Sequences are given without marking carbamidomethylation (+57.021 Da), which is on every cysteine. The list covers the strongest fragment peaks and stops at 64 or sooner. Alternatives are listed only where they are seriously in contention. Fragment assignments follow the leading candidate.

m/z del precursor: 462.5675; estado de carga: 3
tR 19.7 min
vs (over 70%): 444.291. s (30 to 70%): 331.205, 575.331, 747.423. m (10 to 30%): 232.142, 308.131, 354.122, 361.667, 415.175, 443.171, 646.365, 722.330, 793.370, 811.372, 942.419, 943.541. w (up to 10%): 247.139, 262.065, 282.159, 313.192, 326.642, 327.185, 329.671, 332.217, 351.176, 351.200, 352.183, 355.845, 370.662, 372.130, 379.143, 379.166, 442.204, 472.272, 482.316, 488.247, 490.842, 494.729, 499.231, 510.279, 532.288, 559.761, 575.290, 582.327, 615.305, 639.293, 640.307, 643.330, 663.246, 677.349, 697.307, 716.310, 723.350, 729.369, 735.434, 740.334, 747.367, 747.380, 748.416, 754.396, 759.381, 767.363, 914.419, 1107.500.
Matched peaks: 232.142 y2, 331.205 y3, 444.291 y4, 575.331 y5, 646.365 y6, 747.423 y7, 943.541 y9, 472.272 y9++, 443.171 b4, 639.293 b6, 740.334 b7, 811.372 b8, 942.419 b9, 532.288 y10-NH3++, 575.290 b6-CH4SO, 722.330 b7-H2O, 361.667 b7-H2O++, 747.380 b8-CH4SO, 793.370 b8-H2O, 415.175 a4, 914.419 a9, 354.122 SM[+15.9949]H-H2O internal, 372.130 SM[+15.9949]H internal
Top candidate: ASM[+15.9949]HPVTAMLVGR (99%)
Mods: oxidation on M3
Molecular formula: C58H100N18O17S2
Monoisotopic mass: 1384.6955 Da
Bonds covered: 7 of 12
Protein: Leukotriene A-4 hydrolase (Lta4h, P24527)
Location: 594-606
Taxon: Mus musculus
Neutral mass: 1384.681 Da

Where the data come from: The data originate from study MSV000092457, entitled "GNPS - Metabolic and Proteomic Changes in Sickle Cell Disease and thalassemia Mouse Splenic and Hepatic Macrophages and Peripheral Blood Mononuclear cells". The sample comes from Mus musculus. The sample: material: spleen macrophages; health: beta-thalassemia; genotype: Hbbth3/+ (heterozygous beta1/beta2 globin deletion). Protease used: trypsin. Measured on timsTOF Pro 2.